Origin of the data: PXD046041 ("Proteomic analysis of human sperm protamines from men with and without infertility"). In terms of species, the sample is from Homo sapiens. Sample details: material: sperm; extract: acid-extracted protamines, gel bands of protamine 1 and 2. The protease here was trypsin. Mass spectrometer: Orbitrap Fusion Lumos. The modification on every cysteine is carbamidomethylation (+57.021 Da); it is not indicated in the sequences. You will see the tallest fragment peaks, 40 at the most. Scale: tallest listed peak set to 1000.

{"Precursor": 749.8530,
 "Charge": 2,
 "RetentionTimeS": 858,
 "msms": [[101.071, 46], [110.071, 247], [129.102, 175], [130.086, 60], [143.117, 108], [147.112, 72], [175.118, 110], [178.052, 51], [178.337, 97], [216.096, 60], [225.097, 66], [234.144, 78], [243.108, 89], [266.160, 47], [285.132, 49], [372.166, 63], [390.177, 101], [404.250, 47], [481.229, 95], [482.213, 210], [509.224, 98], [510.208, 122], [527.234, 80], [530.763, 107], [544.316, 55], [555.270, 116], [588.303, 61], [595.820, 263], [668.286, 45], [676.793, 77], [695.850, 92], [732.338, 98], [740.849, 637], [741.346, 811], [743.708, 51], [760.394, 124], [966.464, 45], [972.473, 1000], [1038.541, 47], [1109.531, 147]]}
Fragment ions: 101.07 a1; 110.07 Imm-H; 175.12 y1; 225.10 b2-H2O; 243.11 b2; 285.13 int(FH); 372.17 b3-H2O; 390.18 b3; 509.22 b4-H2O; 510.21 b4-NH3; 527.23 b4; 544.32 y5; 555.27 y10^2; 740.85 precursor-H2O^2; 741.35 precursor-NH3^2; 760.39 y7; 972.47 y9; 1109.53 y10
Ranking:
- QNFHPDSEAAINR (0.99)
Mods: none
Error: -3.1 ppm
Explained intensity: 67%
Bonds covered: 6 of 12
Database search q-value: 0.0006
From protein: Ferritin, mitochondrial (FTMT, Q8N4E7)
Protein positions: 70-82
Species: Homo sapiens
Observed mass: 1497.691 Da
Order not shown by the fragments: Q1-N2, P5-D6, S7-E8, A9-N12